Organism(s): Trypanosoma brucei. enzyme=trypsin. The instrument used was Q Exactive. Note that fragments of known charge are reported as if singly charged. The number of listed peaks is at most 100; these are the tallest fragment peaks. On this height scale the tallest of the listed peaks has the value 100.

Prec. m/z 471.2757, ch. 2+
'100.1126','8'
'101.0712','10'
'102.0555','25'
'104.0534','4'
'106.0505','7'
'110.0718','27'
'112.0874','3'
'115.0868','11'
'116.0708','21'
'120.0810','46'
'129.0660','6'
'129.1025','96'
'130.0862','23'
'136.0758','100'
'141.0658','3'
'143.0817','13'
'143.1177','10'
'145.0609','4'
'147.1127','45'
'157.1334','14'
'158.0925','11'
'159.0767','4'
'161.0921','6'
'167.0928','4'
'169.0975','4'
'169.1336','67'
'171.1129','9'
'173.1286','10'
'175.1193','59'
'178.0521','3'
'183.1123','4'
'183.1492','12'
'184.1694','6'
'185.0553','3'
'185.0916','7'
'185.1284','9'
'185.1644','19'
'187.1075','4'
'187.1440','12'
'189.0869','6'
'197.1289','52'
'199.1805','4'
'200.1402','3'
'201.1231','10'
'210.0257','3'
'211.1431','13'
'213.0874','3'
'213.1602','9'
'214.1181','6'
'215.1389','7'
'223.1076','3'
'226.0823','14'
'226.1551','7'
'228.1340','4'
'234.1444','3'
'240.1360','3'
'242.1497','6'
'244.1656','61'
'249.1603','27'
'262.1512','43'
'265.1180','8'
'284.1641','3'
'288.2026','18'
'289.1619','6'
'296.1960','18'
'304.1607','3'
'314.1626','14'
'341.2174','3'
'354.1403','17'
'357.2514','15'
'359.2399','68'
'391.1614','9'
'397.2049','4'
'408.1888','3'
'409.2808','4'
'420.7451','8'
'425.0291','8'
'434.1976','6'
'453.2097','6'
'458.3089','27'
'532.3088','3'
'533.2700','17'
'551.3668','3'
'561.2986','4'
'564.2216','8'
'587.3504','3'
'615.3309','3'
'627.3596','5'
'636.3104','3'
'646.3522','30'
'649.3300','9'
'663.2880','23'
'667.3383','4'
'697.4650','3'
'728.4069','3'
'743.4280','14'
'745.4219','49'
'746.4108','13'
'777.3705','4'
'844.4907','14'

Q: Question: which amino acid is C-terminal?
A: Arginine (R).

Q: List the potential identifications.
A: PVVLVGDSR, probability 0.99

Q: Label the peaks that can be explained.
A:
- y1, 175.1193
- y2, 262.1512
- y4, 434.1976
- y5, 533.2700
- y6, 646.3522
- y7, 745.4219
- y8, 844.4907
- b2, 197.1289
- b3, 296.1960
- b4, 409.2808
- y1-NH3, 158.0925
- a2, 169.1336
- imm R-NH3, 112.0874

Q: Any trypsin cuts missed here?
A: No, none.

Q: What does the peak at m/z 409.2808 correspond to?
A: You are looking at b4 at m/z 409.2808, which corresponds to the first 4 residues (PVVL), charge 1+.

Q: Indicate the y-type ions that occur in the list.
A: y1, y2, y4, y5, y6, y7 and y8.

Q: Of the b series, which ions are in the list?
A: b2, b3 and b4.